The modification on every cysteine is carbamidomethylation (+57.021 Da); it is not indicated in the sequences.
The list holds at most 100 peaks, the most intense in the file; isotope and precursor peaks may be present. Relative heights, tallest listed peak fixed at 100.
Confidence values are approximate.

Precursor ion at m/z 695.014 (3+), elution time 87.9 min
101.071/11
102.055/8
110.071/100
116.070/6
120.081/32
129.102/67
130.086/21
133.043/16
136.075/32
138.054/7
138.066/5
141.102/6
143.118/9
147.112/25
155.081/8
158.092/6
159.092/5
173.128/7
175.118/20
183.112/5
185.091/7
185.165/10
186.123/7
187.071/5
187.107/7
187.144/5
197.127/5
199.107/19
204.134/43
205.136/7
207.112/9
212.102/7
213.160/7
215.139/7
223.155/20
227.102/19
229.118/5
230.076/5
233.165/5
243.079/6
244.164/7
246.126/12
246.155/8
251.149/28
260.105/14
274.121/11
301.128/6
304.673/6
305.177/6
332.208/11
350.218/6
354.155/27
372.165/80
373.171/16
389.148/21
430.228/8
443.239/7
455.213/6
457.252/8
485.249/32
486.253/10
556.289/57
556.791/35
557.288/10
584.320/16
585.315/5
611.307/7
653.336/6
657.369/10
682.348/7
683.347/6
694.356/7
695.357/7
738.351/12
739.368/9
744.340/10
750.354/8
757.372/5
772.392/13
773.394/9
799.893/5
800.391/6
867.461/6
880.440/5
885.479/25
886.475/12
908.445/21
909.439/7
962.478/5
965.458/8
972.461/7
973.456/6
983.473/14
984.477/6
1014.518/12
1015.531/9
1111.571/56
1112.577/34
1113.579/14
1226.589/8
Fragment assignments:
- y1, 147.112
- y2, 204.134
- y4, 430.228
- y6, 657.369
- y7, 772.392
- y8, 885.479
- y8 2+, 443.239
- y9, 1014.518
- y10, 1111.571
- y10 2+, 556.289
- y11, 1226.589
- y13 2+, 750.354
- y14 2+, 799.893
- b3, 372.165
- b4, 485.249
- b5, 584.320
- b6, 744.340
- b8, 972.461
- y1-H2O, 129.102
- y1-NH3, 130.086
- y2-H2O, 186.123
- y2-NH3, 187.107
- y8-H2O, 867.461
- b3-H2O, 354.155
- a2, 207.112
- a4, 457.252
- int(LV-CO), 185.165
- int(EG), 187.071
- int(PE-CO), 199.107
- int(LV), 213.160
- int(HL-CO), 223.155
- int(PE), 227.102
- int(LD), 229.118
- int(CL-CO), 246.126
- int(HL), 251.149
- int(VC), 260.105
- int(CL), 274.121
- int(YH), 301.128
- int(HLV), 350.218
- int(CLD), 389.148
- int(LDPE), 455.213
- int(PELDRA), 682.348
- immonium E, 102.055
- immonium H, 110.071
- immonium C(cam), 133.043
- immonium Y, 136.075
- y2 M+1, 205.136
- b3 M+1, 373.171
- b4 M+1, 486.253
- y10 2+ M+1, 556.791
- y10 2+ M+2, 557.288
- y7 M+1, 773.394
- y14 2+ M+1, 800.391
- y8 M+1, 886.475
- b8 M+1, 973.456
- y10 M+1, 1112.577
- y10 M+2, 1113.579
Peptide candidates:
1. AYHLVCLDPELDRAPEGK | confident
PTMs: only the fixed ones
Bond coverage: 13 of 17
Protein match: Chromodomain-helicase-DNA-binding protein 3 (CHD3, Q12873)
Residues: 400-417
Species: Homo sapiens
Precursor neutral mass: 2082.020 Da

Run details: Organism of origin: Homo sapiens. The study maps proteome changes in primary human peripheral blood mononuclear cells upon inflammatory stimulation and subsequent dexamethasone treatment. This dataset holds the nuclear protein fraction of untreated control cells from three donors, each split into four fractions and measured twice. Experimental condition: material: peripheral blood mononuclear cells; treatment: untreated control; extract: nuclear proteins; method: Q Exactive LC-MS/MS. The protease here was trypsin. Fragmented by HCD.